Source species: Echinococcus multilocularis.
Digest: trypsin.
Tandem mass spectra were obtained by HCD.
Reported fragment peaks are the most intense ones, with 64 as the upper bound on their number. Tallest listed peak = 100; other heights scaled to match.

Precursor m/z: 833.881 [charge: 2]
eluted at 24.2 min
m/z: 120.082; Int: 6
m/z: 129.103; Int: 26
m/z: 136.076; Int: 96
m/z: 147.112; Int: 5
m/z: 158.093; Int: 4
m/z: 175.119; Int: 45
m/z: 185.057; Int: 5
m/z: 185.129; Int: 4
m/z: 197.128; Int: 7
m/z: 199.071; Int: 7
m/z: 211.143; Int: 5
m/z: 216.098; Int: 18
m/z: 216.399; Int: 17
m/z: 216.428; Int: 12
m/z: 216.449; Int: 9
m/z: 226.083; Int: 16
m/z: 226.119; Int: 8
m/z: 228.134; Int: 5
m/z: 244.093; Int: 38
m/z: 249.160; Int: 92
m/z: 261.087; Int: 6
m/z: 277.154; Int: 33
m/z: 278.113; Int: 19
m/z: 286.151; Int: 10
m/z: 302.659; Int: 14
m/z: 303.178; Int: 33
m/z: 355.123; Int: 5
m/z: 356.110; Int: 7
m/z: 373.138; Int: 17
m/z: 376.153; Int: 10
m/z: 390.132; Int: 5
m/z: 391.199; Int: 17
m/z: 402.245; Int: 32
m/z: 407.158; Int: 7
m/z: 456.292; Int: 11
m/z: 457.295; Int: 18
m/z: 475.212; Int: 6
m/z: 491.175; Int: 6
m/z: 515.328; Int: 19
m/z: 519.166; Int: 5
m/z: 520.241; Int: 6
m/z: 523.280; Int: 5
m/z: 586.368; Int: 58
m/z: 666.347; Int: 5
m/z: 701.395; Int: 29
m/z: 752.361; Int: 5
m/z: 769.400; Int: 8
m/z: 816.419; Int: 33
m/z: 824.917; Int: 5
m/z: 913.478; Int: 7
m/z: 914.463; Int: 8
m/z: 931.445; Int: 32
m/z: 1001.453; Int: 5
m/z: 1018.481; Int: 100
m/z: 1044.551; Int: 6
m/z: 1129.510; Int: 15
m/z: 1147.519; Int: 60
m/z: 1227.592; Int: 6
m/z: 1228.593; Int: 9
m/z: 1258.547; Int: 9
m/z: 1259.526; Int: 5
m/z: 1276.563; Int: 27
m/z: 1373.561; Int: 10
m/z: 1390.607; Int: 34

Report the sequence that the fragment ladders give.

Neutral mass 1665.747 Da (precursor m/z 833.881, 2+).

y ions in order from the C-terminus, measured from water plus a proton (19.018):
y1 175.119: +156.101 = R
y2 303.178: +128.059 = Q
y3 402.245: +99.067 = V
y4 515.328: +113.083 = L/I
y5 586.368: +71.040 = A
y6 701.395: +115.027 = D
y7 816.419: +115.024 = D
y8 931.445: +115.026 = D
y9 1018.481: +87.036 = S
y10 1147.519: +129.038 = E
y11 1276.563: +129.044 = E
y12 1390.607: +114.044 = N
Remainder from the last y ion to MH+: 276.15 = maybe L/I + Y; order not shown

The b series is read from the N-terminus and starts from a proton (1.007):
b2 277.154: +276.147 = maybe L/I + Y; order not shown
b3 391.199: +114.045 = N
b4 520.241: +129.042 = E

Result: [276.147]NEESDDDALVQR, incomplete where a mass is shown. L stands for leucine or isoleucine, which have the same mass.

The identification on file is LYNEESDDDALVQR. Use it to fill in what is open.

276.147 = LY (calculated 276.147)
The whole peptide comes to 1665.748 Da, against 1665.747 measured.

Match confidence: firm, 99%
Ion assignments: 1018.48: y9; 136.08: Y immonium; 249.16: a2; 1147.52: y10; 586.37: y5; 175.12: y1; 244.09: NE internal; 1390.61: y12; 816.42: y7; 277.15: b2; 303.18: y2; 402.25: y3; 931.45: y8; 701.40: y6; 1276.56: y11; 515.33: y4; 278.11: YN internal; 216.10: NE-CO internal; 373.14: NEE internal; 391.20: b3; 226.08: NE-H2O internal; 1129.51: y10-H2O; 286.15: y2-NH3; 1258.55: y11-H2O; 407.16: YNE internal; 520.24: b4; 1001.45: y9-NH3; 355.12: NEE-H2O internal; 228.13: VQ internal; 1259.53: y11-NH3; 185.13: AL internal; 158.09: y1-NH3